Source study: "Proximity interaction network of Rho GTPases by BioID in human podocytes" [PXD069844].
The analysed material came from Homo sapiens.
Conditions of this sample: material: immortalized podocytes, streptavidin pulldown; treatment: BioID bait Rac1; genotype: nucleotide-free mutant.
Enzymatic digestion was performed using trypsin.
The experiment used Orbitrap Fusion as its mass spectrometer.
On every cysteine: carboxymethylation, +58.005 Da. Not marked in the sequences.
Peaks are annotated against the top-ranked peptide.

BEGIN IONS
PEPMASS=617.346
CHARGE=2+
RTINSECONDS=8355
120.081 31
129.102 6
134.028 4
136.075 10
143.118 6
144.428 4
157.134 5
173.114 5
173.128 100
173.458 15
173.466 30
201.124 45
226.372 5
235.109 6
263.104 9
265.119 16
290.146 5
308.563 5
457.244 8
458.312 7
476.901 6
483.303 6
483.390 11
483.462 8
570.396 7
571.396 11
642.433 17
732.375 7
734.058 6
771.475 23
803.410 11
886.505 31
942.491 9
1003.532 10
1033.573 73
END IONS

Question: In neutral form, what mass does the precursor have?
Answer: (m/z − 1.00728) × 2 = 1232.677 Da.

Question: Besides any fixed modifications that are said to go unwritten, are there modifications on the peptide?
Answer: No, none.

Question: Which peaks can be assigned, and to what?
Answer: imm(F) 120.081, a2 173.128, b2 201.124, FD-CO internal 235.109, FD internal 263.104, y4 458.312, y5 571.396, y6 642.433, y7 771.475, y8 886.505, b9 1003.532, y9 1033.573

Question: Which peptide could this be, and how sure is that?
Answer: TVFDEAIRAVL [99%]

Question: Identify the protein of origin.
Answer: Ras-related C3 botulinum toxin substrate 1 (RAC1, P63000), residues 167 to 177 (shared; other genes: 2).

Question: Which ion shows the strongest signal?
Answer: The ion at m/z 173.128 is a2, corresponding to the first 2 residues (TV), charge 1+, minus CO.

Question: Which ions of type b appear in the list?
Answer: b2 and b9.